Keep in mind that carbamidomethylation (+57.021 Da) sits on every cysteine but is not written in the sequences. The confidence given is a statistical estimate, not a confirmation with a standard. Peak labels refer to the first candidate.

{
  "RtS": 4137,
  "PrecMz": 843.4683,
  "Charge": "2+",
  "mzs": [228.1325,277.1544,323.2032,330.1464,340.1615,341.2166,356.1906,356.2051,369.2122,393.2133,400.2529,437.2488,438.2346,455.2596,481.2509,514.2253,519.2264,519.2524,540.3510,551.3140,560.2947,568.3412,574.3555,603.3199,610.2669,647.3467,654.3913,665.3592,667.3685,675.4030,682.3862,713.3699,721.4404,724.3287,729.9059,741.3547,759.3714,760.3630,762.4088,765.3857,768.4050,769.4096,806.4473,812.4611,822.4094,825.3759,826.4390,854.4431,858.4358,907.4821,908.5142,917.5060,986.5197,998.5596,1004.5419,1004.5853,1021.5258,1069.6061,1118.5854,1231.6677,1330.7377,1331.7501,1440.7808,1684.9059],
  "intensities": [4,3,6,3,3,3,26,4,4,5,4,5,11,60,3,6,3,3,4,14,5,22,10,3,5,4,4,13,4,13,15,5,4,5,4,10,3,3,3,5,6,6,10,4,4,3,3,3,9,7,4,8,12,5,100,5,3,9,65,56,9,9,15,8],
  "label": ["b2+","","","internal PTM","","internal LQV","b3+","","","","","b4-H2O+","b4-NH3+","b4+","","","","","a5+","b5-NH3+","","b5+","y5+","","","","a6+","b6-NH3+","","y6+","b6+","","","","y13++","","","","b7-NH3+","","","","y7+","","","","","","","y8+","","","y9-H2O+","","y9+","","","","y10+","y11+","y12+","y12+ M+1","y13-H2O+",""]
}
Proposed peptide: NLQVINPTMTTLNVK (99%)
Chemical formula: C73H128N20O23S; Monoisotopic mass: 1684.9182 Da; Error: +2.3 ppm; Share of listed intensity explained: 74%; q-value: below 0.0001; Neutral mass: 1684.922 Da; Order not shown by the fragments: N1-L2, T11-K15

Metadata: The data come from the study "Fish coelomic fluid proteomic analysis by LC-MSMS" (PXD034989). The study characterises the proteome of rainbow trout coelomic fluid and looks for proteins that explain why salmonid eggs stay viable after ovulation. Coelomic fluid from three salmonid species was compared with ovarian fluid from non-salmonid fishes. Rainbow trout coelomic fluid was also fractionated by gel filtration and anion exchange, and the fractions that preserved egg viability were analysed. enzyme=trypsin. The instrument in this experiment was timsTOF Pro.